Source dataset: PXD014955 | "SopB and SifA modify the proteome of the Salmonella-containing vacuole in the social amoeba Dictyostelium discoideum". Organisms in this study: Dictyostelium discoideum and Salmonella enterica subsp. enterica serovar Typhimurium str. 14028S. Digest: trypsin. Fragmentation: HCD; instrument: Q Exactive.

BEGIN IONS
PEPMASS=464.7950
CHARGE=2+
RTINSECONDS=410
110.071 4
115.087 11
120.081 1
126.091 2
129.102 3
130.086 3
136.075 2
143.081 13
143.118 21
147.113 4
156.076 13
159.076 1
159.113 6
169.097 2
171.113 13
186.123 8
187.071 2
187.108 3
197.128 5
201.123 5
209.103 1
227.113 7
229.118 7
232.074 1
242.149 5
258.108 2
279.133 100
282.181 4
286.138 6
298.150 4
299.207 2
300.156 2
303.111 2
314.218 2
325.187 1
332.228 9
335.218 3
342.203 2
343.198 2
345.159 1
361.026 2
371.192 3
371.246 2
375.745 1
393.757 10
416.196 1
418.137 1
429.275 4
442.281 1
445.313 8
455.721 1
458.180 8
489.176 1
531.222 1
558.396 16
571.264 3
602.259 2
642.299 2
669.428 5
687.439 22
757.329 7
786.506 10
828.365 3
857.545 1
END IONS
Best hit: AAVELLK[Carbamidomethyl]K (0.90)
Modified residues: carbamidomethylation on K7; Molecular formula: C42H77N11O12; Matched intensity: 34%; Bond coverage: 7 of 7; Neutral mass: 927.575 Da
Annotation: a_2+ = 115.09; y_1-H2O+ = 129.10; y_1-NH3+ = 130.09; b_2+ = 143.08; y_1+ = 147.11; b_3+ = 242.15; int. AVE = 300.16; y_2-H2O+ = 314.22; y_2+ = 332.23; y_5-H2O++ = 335.22; int. VEL = 342.20; a_4+ = 343.20; b_4+ = 371.19; y_6++ = 393.76; y_7++ = 429.28; y_3+ = 445.31; y_4+ = 558.40; y_5-H2O+ = 669.43; y_5+ = 687.44; y_6+ = 786.51; y_7+ = 857.55